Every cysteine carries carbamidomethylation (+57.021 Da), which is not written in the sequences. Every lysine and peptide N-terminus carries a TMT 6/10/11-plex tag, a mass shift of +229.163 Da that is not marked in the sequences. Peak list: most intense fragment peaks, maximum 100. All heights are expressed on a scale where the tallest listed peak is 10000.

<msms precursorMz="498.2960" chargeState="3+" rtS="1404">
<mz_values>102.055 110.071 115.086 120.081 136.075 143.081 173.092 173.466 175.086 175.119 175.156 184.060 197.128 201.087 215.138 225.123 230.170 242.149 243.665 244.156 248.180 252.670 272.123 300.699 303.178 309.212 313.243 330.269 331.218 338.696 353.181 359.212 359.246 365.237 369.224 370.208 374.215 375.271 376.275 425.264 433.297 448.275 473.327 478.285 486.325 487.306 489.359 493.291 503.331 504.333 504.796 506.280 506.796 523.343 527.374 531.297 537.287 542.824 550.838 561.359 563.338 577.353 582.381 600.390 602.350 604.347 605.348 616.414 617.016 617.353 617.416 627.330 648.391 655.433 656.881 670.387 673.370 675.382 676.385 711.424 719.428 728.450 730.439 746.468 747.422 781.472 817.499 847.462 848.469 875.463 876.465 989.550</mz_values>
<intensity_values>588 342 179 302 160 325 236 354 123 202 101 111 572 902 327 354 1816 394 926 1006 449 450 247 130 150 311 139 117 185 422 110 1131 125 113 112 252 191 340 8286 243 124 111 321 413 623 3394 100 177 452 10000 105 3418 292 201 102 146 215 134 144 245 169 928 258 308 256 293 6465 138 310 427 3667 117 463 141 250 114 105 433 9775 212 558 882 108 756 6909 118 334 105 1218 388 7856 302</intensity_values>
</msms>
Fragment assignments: 376.275 is y1; 504.333 is y2; 252.670 is y2^2; 617.416 is y3; 309.212 is y3^2; 817.499 is y5; 359.212 is b1; 506.280 is b2; 605.348 is b3; 676.385 is b4; 747.422 is b5; 876.465 is b6; 989.550 is b7; 359.246 is y1-NH3; 486.325 is y2-H2O; 487.306 is y2-NH3; 244.156 is y2-NH3^2; 600.390 is y3-NH3; 300.699 is y3-NH3^2; 728.450 is y4-H2O; 331.218 is a1; 478.285 is a2; 577.353 is a3; 648.391 is a4; 719.428 is a5; 848.469 is a6; 115.086 is internal AA-CO; 143.081 is internal AA; 173.092 is internal AE-CO; 201.087 is internal AE; 242.149 is internal LQ; 272.123 is internal AAE; 102.055 is imm E; 120.081 is imm F; 230.170 is tag ion
Putative peptide: EFVAAELQK
Estimated confidence: very strong
Precursor mass error: -2.7 ppm
Source protein: Clustered mitochondria protein homolog (CLU1, G0S6Y4)
Order taken from the database: none

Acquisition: The biological source of the sample is Thermochaetoides thermophila. The sample: strain: CGMCC 3.17990; material: mycelium; medium: CCM medium; time: 3 days growth; temperature: 30, 50 and 55 °C mixed in one TMT set; fraction: 17. Proteolytic enzyme: trypsin. Instrument used: Q Exactive Plus. Fragmentation used: HCD.